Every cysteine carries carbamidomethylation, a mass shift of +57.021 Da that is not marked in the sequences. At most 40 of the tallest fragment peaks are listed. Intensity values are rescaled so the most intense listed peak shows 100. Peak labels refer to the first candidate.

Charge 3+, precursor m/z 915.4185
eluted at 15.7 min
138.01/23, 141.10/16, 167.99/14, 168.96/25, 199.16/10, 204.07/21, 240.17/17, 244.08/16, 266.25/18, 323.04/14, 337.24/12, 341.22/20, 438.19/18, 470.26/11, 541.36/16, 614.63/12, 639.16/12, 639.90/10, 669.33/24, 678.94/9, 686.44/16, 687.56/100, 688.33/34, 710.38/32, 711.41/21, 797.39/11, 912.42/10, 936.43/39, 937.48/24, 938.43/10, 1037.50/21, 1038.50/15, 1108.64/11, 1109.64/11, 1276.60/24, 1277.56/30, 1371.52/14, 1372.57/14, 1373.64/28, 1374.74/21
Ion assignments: y6+ (710.38), y8+ +PE (936.43), y9+ +T (1037.50), y10+ +A (1108.64), y12+ +PA (1276.60), y13+ +P (1373.64), y13++ (687.56), b2+ +PA (168.96), b3+ +A (240.17), b4+ +T (341.22), b5+ +E (470.26), b6+ +A (541.36), b7+ +Q (669.33), b9+ +GA (797.39), b10+ +D (912.42), b14+ (1371.52), b14++ (686.44), a2+ (141.10), y8+ isotope (937.48), b14+ isotope (1372.57), y13+ isotope (1374.74)
Sequence: PAATEAQGADSENEPPAATPEPHEAEK
Confidence: 99%
Mods: none
Monoisotopic mass: 2743.2209 Da
Precursor error: +4.6 ppm
Share of listed intensity explained: 61%
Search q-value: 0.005
Specificity: one end was not made by the enzyme
Residues whose order the peaks leave open: P1-A2, G8-A9, S11-E14, P16-A17, P20-E21, P22-K27

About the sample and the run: Sample species: Sus scrofa domesticus. Recorded for this sample: strain: Yorkshire; material: seminal plasma extracellular vesicles; extract: ultracentrifugation-isolated vesicles, urea lysis, FASP trypsin digest. Proteins were proteolysed with trypsin. Mass spectrometer: Orbitrap Fusion. Fragmentation method: HCD. Fragments were measured at unit resolution, so match them within 0.5 m/z.